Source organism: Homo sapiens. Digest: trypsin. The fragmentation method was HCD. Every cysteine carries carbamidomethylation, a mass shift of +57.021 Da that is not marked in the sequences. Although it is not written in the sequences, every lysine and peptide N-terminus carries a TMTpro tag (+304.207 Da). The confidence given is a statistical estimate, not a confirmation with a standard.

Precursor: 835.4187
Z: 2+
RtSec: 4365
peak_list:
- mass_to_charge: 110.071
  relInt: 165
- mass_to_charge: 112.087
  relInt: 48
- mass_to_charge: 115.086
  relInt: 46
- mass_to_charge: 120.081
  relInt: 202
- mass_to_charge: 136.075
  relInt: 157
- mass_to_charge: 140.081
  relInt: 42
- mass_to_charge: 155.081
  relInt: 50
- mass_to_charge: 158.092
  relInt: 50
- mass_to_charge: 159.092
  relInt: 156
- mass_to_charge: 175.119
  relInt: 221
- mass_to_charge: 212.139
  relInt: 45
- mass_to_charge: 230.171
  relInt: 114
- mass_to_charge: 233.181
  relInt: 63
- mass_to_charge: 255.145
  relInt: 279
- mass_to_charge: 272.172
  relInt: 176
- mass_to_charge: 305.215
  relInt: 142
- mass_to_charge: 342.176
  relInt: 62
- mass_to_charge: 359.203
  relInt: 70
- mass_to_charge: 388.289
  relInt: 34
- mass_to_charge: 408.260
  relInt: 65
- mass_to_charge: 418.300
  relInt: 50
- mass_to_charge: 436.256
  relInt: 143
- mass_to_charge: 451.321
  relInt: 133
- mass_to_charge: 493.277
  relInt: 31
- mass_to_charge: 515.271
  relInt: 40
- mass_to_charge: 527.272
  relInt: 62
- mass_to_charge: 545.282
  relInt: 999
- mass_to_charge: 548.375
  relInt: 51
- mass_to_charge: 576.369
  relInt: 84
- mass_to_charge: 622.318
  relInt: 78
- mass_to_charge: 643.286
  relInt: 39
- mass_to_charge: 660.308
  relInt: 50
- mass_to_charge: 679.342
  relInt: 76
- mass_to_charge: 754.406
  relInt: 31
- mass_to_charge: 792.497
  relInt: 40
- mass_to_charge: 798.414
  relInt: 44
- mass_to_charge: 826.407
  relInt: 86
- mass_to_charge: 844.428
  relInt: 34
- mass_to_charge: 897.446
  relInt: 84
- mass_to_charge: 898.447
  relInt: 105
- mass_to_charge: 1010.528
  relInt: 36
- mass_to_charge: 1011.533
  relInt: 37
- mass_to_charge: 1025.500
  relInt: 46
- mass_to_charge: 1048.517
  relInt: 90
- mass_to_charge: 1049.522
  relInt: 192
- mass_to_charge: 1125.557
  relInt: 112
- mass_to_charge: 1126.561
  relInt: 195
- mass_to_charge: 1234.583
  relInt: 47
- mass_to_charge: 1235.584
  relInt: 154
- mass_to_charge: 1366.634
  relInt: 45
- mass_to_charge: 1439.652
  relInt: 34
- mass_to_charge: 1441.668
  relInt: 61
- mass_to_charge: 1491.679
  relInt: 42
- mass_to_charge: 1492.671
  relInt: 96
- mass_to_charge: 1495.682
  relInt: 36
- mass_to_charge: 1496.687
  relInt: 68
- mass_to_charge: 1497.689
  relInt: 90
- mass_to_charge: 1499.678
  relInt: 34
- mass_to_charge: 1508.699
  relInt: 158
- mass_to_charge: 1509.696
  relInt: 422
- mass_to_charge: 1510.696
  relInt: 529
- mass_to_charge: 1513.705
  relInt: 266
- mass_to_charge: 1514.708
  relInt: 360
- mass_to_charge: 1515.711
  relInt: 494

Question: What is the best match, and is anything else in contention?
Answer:
1) MGEGFALDWSPR: 99%

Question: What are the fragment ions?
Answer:
- imm. R-17, 112.087
- imm. F, 120.081
- y1-17, 158.092
- imm. W, 159.092
- y1, 175.119
- y2-17, 255.145
- y2, 272.172
- cleaved tag, 305.215
- y3-17, 342.176
- y3, 359.203
- a1, 408.260
- b1, 436.256
- b2, 493.277
- y4-18, 527.272
- y4, 545.282
- b3, 622.318
- y5-17, 643.286
- y5, 660.308
- b4, 679.342
- a5, 798.414
- b5, 826.407
- y7, 844.428
- b6, 897.446
- b7, 1010.528
- b7 iso1, 1011.533
- y9, 1048.517
- b8, 1125.557
- y11, 1234.583